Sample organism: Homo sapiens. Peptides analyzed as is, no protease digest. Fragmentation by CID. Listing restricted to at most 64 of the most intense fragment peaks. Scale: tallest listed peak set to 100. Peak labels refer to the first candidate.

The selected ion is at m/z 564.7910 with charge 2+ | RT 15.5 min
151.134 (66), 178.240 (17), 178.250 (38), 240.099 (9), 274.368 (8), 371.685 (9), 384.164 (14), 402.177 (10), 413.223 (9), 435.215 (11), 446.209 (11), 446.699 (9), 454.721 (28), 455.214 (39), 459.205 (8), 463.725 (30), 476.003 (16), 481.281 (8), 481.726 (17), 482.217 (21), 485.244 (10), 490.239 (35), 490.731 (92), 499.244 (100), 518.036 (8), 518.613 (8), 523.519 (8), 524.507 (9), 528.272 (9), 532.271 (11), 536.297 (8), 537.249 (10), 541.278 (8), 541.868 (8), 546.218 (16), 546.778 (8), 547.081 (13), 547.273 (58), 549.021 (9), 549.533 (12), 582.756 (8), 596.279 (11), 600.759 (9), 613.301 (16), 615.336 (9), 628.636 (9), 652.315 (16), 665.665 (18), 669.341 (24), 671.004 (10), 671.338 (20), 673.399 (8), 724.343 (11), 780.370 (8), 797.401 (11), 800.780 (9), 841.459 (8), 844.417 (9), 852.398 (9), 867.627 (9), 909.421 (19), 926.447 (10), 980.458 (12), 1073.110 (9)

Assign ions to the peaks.
b3 = 413.223 | b7-H2O^2 = 454.721 | b7-NH3^2 = 455.214 | b7^2 = 463.725 | b8-H2O^2 = 490.239 | b8-NH3^2 = 490.731 | b8^2 = 499.244 | b4 = 541.278 | b5-NH3 = 652.315 | b5 = 669.341 | b6-NH3 = 780.370 | b6 = 797.401 | y7 = 844.417 | b7-NH3 = 909.421 | b7 = 926.447 | b8-NH3 = 980.458

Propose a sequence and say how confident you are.
QRQQQQEAL
Estimated confidence: 99%

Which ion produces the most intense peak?
Peak m/z 499.244 -> b8^2: the first 8 residues (QRQQQQEA), charge 2+.